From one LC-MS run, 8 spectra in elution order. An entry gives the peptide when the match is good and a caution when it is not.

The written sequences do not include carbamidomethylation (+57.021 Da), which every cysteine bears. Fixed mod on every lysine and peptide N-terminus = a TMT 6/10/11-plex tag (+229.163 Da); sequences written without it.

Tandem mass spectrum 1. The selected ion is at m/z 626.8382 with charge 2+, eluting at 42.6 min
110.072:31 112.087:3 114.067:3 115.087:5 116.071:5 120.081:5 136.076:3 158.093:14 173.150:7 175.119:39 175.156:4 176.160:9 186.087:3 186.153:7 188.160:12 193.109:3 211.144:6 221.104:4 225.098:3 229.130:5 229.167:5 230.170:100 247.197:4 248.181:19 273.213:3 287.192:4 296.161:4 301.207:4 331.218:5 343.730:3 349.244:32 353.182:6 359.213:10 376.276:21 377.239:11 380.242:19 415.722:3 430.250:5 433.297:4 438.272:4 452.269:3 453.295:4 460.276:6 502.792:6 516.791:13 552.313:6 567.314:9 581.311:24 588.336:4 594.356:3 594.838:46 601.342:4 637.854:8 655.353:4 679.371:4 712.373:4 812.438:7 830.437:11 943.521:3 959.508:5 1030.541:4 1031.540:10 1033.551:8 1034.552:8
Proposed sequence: FM(+15.99)QGQGIAR, 50%; another sequence or form, 50%
Annotated peaks: {"y(1)": 175.12, "y(6)": 601.34, "b(1)": 377.24, "y(1)-NH3": 158.09, "y(2)-NH3": 229.13, "y(7)-NH3": 712.37, "y(8)-CH4SO": 812.44, "b(2)-CH4SO": 460.28, "b(3)-CH4SO": 588.34, "b(6)-CH4SO": 830.44, "b(7)-CH4SO": 943.52, "a(1)": 349.24, "precursor-CH4SO 2+": 594.84, "immonium R-NH3": 112.09, "immonium F": 120.08, "intact tag": 230.17}

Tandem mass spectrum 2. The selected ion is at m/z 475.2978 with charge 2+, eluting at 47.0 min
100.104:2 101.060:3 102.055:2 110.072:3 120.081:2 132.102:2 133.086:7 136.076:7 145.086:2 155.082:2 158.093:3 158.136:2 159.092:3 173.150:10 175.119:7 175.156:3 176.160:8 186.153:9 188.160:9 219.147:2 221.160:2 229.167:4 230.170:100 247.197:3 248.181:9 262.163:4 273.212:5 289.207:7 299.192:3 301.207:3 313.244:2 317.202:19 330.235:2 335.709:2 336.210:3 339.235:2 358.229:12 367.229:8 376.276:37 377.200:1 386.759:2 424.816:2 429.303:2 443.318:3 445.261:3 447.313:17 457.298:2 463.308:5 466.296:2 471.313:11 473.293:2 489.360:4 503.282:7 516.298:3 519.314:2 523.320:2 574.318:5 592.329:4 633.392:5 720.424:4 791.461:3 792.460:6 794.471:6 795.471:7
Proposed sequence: no peptide assigned

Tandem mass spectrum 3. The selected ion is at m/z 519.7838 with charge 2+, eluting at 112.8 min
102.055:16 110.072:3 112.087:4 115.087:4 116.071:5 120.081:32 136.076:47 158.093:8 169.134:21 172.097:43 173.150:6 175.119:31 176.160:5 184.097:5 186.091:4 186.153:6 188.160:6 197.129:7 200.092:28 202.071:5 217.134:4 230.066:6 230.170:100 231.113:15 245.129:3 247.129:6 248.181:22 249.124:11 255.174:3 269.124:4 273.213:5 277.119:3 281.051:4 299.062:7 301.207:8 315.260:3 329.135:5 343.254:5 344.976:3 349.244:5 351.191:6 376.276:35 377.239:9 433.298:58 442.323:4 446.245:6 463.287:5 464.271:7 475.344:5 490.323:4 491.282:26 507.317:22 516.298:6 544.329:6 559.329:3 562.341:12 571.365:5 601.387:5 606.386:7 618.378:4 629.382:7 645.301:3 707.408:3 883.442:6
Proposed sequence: unassigned

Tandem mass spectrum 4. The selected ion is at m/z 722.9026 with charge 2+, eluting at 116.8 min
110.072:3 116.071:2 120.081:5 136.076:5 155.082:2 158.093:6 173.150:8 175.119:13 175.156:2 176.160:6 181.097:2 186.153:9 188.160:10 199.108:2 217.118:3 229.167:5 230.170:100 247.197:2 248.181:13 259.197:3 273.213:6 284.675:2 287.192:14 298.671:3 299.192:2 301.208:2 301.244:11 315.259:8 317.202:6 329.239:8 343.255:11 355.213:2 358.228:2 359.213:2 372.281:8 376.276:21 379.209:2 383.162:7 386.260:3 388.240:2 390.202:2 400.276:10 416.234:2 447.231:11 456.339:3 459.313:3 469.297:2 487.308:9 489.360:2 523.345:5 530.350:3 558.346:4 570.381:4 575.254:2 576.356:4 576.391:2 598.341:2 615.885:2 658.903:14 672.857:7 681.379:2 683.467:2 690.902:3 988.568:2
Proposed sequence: IINLAEDGSGAR, 75%; another sequence or form, 25%
Annotated peaks: {"y(1)": 175.12, "y(5)": 447.23, "b(1)": 343.26, "b(2)": 456.34, "b(3)": 570.38, "b(4)": 683.47, "y(1)-NH3": 158.09, "a(1)": 315.26, "intact tag": 230.17}

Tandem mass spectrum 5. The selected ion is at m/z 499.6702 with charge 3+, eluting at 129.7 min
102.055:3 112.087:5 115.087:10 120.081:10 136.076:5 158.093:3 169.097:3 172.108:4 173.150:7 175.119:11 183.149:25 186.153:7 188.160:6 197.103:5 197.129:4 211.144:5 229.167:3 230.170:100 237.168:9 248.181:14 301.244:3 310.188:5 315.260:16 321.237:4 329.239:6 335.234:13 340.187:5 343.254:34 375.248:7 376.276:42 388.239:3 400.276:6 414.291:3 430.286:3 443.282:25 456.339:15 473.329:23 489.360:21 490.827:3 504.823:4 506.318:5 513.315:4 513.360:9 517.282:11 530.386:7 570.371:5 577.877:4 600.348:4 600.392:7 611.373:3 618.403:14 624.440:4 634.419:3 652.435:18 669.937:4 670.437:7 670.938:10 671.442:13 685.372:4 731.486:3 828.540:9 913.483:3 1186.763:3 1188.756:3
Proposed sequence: IIGRPIELK, 99%
Annotated peaks: {"y(1)": 376.28, "y(2)": 489.36, "y(3)": 618.40, "y(4)": 731.49, "y(5)": 828.54, "y(8) 2+": 577.88, "b(1)": 343.25, "b(2)": 456.34, "b(3)": 513.36, "b(4) 2+": 335.23, "b(7) 2+": 504.82, "y(3)-H2O": 600.39, "b(4)-NH3": 652.44, "b(5)-NH3 2+": 375.25, "a(1)": 315.26, "PIE internal": 340.19, "immonium E": 102.06, "immonium R-NH3": 112.09, "intact tag": 230.17}

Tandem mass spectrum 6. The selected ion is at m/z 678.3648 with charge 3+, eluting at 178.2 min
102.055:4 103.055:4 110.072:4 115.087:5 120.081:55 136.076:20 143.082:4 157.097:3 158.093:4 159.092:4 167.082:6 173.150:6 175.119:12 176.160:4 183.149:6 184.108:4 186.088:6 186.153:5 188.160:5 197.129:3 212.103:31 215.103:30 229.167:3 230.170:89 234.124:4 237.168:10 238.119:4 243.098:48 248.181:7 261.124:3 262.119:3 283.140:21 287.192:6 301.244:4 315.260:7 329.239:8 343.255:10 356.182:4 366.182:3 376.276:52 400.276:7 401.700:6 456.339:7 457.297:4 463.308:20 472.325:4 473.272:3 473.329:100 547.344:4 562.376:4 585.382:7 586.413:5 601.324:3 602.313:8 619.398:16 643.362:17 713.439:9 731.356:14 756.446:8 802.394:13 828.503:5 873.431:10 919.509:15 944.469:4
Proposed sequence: no confident match

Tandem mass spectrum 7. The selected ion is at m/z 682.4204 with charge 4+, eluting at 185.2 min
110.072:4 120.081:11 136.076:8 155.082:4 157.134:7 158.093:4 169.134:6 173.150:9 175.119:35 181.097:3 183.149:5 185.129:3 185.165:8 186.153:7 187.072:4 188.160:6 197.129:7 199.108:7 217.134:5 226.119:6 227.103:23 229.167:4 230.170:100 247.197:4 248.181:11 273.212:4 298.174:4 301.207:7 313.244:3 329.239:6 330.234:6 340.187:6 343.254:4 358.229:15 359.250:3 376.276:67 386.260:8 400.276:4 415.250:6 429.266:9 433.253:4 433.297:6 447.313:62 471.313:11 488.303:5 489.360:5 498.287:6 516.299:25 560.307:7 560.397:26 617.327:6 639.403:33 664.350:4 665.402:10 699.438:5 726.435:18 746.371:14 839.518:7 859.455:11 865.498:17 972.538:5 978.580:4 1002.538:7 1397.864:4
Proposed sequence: QAMGELIKPVITINKLDR, 98%
Annotated peaks: {"y(1)": 175.12, "y(10)": 1397.86, "y(10) 2+": 699.44, "b(1)": 358.23, "b(2)": 429.27, "b(3)": 560.31, "b(4)": 617.33, "b(5)": 746.37, "b(6)": 859.46, "b(7)": 972.54, "b(8) 2+": 665.40, "y(1)-NH3": 158.09, "a(1)": 330.23, "intact tag": 230.17}

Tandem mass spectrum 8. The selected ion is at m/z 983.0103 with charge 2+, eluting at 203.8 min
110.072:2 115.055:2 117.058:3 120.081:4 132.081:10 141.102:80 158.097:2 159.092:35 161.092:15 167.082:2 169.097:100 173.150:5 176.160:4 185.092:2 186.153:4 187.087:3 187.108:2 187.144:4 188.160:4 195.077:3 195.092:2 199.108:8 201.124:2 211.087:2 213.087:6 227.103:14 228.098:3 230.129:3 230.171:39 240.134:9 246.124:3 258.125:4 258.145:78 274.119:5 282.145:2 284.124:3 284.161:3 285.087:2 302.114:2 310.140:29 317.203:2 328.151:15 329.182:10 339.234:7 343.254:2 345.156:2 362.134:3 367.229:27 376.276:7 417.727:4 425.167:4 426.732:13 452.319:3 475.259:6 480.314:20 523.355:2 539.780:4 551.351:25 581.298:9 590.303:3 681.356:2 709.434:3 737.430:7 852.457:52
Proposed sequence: HLAWDPETLSWAAPAA, 95%
Annotated peaks: {"y(2)": 161.09, "y(3)": 258.15, "y(4)": 329.18, "b(1)": 367.23, "b(2)": 480.31, "b(3)": 551.35, "b(4)": 737.43, "b(5)": 852.46, "b(8) 2+": 590.30, "y(3)-H2O": 240.13, "b(8)-H2O 2+": 581.30, "b(10)-H2O 2+": 681.36, "a(1)": 339.23, "a(2)": 452.32, "a(3)": 523.36, "a(4)": 709.43, "AP-CO internal": 141.10, "AP internal": 169.10, "DP-CO internal": 185.09, "PE-CO internal": 199.11, "LS internal": 201.12, "DP internal": 213.09, "PE internal": 227.10, "AW-CO internal": 230.13, "SW-CO internal": 246.12, "AW internal": 258.13, "SW internal": 274.12, "WD internal": 302.11, "PET-H2O internal": 310.14, "PET internal": 328.15, "SWA internal": 345.16, "immonium H": 110.07, "immonium W": 159.09, "intact tag": 230.17}

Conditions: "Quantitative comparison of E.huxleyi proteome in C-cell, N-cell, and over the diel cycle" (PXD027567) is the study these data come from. Sample: Emiliania huxleyi. Quantitative TMT proteomics of whole-cell Emiliania huxleyi proteome over a 24 hour light/dark cycle, and comparing calcifying C-cells with non-calcifying N-cells. The design samples time points across the diel cycle. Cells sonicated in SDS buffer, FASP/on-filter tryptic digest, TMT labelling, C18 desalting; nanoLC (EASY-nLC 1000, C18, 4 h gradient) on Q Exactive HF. Enzyme used for proteolysis: trypsin. Tandem mass spectra were obtained on Q Exactive HF by means of HCD fragmentation.